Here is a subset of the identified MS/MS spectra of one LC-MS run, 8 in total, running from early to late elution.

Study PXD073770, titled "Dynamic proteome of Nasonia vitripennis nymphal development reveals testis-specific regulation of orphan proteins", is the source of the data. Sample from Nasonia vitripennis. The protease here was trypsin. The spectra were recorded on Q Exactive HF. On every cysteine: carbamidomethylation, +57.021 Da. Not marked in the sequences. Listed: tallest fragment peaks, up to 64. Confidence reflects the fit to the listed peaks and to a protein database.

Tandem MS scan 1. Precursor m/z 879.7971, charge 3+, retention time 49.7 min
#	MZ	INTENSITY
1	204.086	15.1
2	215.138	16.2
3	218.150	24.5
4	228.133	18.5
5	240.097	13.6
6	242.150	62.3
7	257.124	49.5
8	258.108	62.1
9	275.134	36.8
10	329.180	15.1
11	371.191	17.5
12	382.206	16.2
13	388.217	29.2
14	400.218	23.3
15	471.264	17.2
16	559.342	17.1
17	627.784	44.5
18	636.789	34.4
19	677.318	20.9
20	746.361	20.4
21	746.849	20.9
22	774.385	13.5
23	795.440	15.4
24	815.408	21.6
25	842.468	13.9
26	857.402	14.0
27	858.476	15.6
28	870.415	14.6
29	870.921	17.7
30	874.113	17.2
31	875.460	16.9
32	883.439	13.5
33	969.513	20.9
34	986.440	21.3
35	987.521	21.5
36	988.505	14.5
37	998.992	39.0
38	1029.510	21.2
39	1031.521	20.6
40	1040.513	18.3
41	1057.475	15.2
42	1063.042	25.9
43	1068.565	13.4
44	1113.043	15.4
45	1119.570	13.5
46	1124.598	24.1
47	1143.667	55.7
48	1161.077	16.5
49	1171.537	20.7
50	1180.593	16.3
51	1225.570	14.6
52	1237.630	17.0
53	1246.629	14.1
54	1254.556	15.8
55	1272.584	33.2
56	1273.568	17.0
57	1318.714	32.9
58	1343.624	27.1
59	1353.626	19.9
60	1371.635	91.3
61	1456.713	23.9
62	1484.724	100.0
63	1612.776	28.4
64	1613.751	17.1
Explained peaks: 218.150: y2; 228.133: b2; 329.180: b3; 382.206: b4-H2O; 400.218: b4; 559.342: y5; 858.476: y8; 874.113: prec-NH3³⁺; 969.513: y9-H2O; 987.521: y9; 998.992: y18²⁺; 1029.510: b10; 1031.521: b19-NH3²⁺; 1063.042: y19²⁺; 1119.570: y20²⁺; 1124.598: y10; 1161.077: b21²⁺; 1237.630: b23-NH3²⁺; 1272.584: b12
Best hit: LNTALKSEGDQDKLHEAIDLEVAK (99%)
Further peaks fit a co-eluting peptide: ELEEERAEANTVLQQ [z=2] - 275.134: y2; 388.217: y3; 986.440: b8; 1057.475: b9; 1371.635: b12; 1484.724: b13; 1612.776: b14

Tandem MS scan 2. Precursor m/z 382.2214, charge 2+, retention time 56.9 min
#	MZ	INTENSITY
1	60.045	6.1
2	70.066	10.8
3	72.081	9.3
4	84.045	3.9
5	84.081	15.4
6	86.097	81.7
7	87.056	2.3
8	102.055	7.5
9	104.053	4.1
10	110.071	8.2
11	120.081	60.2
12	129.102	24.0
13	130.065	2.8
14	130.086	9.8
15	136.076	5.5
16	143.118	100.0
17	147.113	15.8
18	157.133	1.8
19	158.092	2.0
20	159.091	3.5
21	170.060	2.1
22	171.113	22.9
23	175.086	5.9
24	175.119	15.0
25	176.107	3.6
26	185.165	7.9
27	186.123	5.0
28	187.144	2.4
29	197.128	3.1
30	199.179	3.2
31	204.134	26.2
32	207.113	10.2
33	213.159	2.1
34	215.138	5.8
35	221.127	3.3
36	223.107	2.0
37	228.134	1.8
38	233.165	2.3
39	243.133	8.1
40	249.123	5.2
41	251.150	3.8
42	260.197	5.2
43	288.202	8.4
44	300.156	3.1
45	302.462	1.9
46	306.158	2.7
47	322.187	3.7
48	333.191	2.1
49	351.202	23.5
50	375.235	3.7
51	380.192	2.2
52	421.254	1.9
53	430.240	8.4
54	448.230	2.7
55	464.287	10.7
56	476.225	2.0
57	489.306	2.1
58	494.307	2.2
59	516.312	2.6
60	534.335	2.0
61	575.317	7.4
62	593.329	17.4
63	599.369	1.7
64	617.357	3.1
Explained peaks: 84.045: immonium E-H2O; 84.081: immonium K-NH3; 86.097: immonium L/I; 102.055: immonium E; 120.081: immonium F; 129.102: y1-H2O; 130.086: y1-NH3; 143.118: a2; 147.113: y1; 171.113: b2; 186.123: y2-H2O; 204.134: y2; 215.138: int. LE-CO; 243.133: int. LE; 300.156: b3; 333.191: y3-H2O; 351.202: y3; 464.287: y4; 575.317: y5-H2O; 593.329: y5
Best hit: GLELFGK (99%)

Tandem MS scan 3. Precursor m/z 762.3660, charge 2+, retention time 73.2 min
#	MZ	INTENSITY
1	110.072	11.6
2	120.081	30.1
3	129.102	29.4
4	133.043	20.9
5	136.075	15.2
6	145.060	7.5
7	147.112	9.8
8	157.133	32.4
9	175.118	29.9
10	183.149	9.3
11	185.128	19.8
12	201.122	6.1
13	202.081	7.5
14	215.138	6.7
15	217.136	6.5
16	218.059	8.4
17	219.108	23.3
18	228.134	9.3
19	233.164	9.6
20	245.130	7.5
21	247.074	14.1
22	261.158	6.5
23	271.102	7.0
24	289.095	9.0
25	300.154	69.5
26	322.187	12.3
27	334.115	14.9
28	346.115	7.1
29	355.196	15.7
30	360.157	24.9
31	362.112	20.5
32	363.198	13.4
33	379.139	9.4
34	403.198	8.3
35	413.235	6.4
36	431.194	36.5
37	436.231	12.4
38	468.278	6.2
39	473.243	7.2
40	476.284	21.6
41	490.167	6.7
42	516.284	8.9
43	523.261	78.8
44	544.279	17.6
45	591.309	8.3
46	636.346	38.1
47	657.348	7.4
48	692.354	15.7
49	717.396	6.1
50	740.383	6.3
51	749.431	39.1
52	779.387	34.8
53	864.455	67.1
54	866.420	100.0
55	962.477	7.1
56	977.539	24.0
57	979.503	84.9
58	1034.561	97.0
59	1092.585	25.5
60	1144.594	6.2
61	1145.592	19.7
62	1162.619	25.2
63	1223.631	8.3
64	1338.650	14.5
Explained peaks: 120.081: immonium F; 133.043: immonium C(cam); 145.060: b2; 175.118: y1; 202.081: b3; 322.187: y2; 334.115: a4; 346.115: int. GCQ; 362.112: b4; 436.231: y3; 490.167: b5; 523.261: y4; 636.346: y5; 749.431: y6; 864.455: y7; 977.539: y8; 1034.561: y9; 1145.592: y10-NH3; 1162.619: y10
Best hit: SGGCQGLDLISNFR (99%)
Further peaks fit a co-eluting peptide: AIDMLLSSTDISTR [z=2] - 185.128: b2; 300.154: b3; 363.198: y3; 431.194: b4; 476.284: y4; 544.279: b5; 591.309: y5; 692.354: y6; 779.387: y7; 866.420: y8; 979.503: y9; 1092.585: y10; 1223.631: y11; 1338.650: y12

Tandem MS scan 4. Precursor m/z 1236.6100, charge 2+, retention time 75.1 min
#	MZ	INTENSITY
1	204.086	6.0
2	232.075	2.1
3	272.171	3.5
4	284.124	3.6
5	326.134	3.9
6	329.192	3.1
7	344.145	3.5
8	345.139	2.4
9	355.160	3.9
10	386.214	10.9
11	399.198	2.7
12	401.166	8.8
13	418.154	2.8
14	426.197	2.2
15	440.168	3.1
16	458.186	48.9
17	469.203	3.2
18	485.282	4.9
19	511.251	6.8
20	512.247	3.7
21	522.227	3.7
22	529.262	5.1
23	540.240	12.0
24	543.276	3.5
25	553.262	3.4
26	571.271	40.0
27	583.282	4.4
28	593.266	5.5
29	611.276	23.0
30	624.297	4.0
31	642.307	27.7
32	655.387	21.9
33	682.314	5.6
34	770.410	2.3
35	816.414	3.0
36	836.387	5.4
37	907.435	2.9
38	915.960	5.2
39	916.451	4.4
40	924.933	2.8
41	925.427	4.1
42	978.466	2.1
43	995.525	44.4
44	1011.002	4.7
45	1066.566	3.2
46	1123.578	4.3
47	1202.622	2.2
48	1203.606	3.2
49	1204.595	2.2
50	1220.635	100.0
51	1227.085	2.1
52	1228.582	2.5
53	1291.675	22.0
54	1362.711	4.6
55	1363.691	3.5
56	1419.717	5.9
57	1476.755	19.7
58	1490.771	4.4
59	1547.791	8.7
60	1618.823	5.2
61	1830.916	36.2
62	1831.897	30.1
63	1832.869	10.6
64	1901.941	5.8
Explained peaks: 272.171: y2; 284.124: int. APD; 326.134: b3-H2O; 329.192: y3; 344.145: b3; 345.139: int. TEGG; 355.160: int. APDA; 386.214: y4; 401.166: b4; 458.186: b5; 469.203: int. PDAAGG; 485.282: y5; 511.251: int. PGADGI; 543.276: a6; 553.262: b6-H2O; 571.271: b6; 624.297: b7-H2O; 642.307: b7; 655.387: y7; 770.410: y8; 836.387: b9-H2O; 907.435: y22-NH3²⁺; 915.960: y22²⁺; 925.427: b10; 995.525: y11; 1066.566: y12; 1123.578: y13; 1202.622: y14-H2O; 1203.606: y14-NH3; 1220.635: y14; 1291.675: y15; 1362.711: y16; 1419.717: y17; 1476.755: y18; 1547.791: y19; 1618.823: y20; 1830.916: y22; 1901.941: y23
Best hit: [+42.0106]-ATEGGLAPDAAGGAAPGAPGADGIVGGPR (99%)

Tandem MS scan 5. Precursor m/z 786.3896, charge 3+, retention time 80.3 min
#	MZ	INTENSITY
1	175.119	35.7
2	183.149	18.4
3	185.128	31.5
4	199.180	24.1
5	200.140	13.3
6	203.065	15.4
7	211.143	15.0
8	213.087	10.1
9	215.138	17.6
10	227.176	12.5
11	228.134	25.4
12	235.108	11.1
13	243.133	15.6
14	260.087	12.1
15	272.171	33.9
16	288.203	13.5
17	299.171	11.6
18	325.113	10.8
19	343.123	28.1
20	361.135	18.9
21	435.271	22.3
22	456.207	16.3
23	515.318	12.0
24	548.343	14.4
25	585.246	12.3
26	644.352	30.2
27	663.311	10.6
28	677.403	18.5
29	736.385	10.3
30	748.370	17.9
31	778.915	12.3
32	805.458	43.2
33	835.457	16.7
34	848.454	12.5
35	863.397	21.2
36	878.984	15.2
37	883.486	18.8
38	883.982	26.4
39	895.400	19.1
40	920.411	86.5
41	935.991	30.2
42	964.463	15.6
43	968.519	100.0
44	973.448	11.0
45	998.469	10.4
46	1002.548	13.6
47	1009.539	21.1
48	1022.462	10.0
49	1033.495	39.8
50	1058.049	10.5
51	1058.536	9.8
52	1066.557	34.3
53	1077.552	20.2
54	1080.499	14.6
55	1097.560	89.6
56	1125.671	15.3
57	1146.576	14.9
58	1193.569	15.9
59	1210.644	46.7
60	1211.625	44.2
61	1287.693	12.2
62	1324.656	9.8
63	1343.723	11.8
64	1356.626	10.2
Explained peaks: 175.119: y1; 663.311: b6; 748.370: y6; 863.397: y7; 920.411: y8; 1033.495: y9; 1146.576: y10; 1193.569: b11-H2O; 1324.656: b12
Best hit: KDFSGQYQGSLLLGDMEEIAR (90%)

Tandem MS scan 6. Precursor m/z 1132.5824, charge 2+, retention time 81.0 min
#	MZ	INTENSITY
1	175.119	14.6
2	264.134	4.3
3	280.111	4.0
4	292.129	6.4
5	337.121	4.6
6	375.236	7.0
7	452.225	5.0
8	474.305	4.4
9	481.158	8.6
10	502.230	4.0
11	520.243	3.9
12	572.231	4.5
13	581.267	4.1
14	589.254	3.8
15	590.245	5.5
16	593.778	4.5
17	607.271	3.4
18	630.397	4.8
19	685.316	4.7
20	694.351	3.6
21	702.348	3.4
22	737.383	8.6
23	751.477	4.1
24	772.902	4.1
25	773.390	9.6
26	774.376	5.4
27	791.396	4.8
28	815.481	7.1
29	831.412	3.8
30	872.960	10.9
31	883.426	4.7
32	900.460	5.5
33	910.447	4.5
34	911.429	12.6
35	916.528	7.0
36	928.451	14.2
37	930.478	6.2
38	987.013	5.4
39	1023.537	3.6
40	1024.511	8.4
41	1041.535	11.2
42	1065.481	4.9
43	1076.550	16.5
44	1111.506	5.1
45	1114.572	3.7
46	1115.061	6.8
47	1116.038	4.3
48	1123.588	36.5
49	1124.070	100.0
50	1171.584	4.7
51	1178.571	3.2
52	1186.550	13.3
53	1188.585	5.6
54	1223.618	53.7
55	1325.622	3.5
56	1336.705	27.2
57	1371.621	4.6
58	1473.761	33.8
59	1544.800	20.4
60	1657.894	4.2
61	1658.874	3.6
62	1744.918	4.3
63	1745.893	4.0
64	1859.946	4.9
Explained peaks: 175.119: y1; 264.134: a2; 292.129: b2; 375.236: y3; 474.305: y4; 502.230: b4-H2O; 520.243: b4; 589.254: b5-H2O; 590.245: b5-NH3; 607.271: b5; 630.397: y6; 702.348: b6-H2O; 737.383: y13²⁺; 772.902: y14²⁺; 773.390: b7-H2O; 774.376: b7-NH3; 791.396: b7; 815.481: y8; 872.960: y16²⁺; 900.460: a8; 910.447: b8-H2O; 911.429: b8-NH3; 916.528: y9; 928.451: b8; 930.478: y17²⁺; 987.013: y18²⁺; 1023.537: b9-H2O; 1024.511: b9-NH3; 1041.535: b9; 1076.550: y10; 1124.070: prec-NH3²⁺; 1171.584: b10-NH3; 1223.618: y11; 1336.705: y12; 1473.761: y13; 1544.800: y14; 1657.894: y15; 1744.918: y16; 1859.946: y17
Best hit: QYIDSLAHIFCTGQGVVTVR (99%)

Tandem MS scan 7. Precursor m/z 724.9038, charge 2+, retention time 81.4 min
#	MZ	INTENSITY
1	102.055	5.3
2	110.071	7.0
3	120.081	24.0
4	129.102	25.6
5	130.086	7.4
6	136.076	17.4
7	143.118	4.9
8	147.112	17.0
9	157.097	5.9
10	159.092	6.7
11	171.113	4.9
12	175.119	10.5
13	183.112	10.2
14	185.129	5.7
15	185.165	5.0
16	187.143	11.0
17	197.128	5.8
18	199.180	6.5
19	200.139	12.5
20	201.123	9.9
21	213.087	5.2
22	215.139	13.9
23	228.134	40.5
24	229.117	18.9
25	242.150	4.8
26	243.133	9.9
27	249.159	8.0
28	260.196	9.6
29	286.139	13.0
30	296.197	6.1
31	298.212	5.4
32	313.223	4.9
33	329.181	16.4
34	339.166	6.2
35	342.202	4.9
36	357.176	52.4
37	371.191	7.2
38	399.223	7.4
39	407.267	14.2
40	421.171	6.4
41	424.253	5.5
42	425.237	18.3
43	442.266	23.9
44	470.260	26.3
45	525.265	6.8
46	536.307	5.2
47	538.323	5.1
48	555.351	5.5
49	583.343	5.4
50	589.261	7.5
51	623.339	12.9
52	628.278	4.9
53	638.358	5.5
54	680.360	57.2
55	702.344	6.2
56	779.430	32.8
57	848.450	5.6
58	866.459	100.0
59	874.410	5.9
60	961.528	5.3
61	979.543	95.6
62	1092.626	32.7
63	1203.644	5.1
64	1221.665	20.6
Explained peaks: 102.055: immonium E; 120.081: immonium F; 129.102: y1-H2O; 130.086: y1-NH3; 147.112: y1; 157.097: int. GV; 183.112: int. LS-H2O; 200.139: a3; 201.123: int. LS; 215.139: int. EI-CO; 228.134: b3; 229.117: int. VE; 243.133: int. EI; 260.196: y2; 286.139: int. GVE; 329.181: a4; 339.166: b4-H2O; 342.202: int. VEI; 357.176: b4; 399.223: int. GVEI; 407.267: y3; 421.171: int. GSEF; 442.266: a5; 470.260: b5; 536.307: y4; 555.351: a6; 583.343: b6; 623.339: y5; 680.360: y6; 779.430: y7; 848.450: y8-H2O; 866.459: y8; 961.528: y9-H2O; 979.543: y9; 1092.626: y10; 1221.665: y11
Best hit: AGVEILSVGSEFIK (99%)

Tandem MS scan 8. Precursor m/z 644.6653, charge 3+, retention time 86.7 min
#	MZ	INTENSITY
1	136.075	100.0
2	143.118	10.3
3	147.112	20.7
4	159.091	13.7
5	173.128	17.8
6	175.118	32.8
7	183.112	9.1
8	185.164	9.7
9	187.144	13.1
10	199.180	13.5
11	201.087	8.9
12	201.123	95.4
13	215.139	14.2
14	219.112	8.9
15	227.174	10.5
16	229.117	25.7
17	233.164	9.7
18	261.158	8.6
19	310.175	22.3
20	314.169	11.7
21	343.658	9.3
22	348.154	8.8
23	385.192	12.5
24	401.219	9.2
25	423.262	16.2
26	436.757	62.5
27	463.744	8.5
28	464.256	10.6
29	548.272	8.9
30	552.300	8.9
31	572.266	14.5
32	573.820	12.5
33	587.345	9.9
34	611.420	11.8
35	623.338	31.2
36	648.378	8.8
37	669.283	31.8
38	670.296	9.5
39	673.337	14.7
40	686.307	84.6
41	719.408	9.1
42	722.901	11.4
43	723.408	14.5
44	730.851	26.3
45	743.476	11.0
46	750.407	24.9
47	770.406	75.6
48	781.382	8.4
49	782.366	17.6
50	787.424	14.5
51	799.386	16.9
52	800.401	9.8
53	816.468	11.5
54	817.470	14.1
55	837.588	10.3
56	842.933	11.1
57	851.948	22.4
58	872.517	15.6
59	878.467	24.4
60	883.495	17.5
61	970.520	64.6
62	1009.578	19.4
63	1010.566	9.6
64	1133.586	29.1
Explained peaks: 136.075: immonium Y; 147.112: y1; 173.128: int. SL-CO; 183.112: int. SL-H2O; 201.087: b2; 201.123: int. SL; 219.112: int. FA; 233.164: int. LF-CO; 261.158: int. LF; 310.175: y2; 314.169: int. AEL; 343.658: b6²⁺; 348.154: int. FAE; 423.262: y3; 552.300: y4; 572.266: b5; 623.338: y5; 669.283: b6-NH3; 686.307: b6; 770.406: y6; 781.382: b7-H2O; 782.366: b7-NH3; 799.386: b7; 883.495: y7; 970.520: y8; 1133.586: y9
Best hit: [+42.0106]-ASKENNLYSLFAELYK (99%)